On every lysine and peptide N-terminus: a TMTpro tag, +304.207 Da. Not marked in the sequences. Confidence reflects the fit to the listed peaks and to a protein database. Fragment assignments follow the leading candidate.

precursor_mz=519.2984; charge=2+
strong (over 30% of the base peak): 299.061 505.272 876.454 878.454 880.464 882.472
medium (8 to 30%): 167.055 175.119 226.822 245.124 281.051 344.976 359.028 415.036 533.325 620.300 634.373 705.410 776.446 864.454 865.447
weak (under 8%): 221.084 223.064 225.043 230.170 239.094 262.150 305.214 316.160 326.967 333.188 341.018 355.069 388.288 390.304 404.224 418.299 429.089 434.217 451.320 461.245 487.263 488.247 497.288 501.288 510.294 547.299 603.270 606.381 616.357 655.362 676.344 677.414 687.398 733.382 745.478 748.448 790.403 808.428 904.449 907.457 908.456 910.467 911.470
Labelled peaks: 175.12 y1 | 245.12 y2-NH3 | 262.15 y2 | 305.21 whole tag | 316.16 y3-NH3 | 333.19 y3 | 390.30 a1 | 404.22 y4 | 418.30 b1 | 487.26 y5-H2O | 488.25 y5-NH3 | 505.27 y5 | 510.29 prec-H2O^2+ | 533.33 b2 | 603.27 y6-NH3 | 606.38 a3 | 616.36 b3-H2O | 620.30 y6 | 634.37 b3 | 677.41 a4 | 687.40 b4-H2O | 705.41 b4 | 748.45 a5 | 776.45 b5
Peptide: LDTAASR
Est. probability: 99%
PTMs: only the fixed ones | Molecular formula: C37[13C]7H77N11[15N]2O15 | Cleavages seen: 6 of 6 | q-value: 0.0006 | Precursor neutral mass: 1036.582 Da | Order not fixed by the main ion series: none

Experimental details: The proteins underwent trypsin digestion. MS/MS acquired on Orbitrap Fusion Lumos.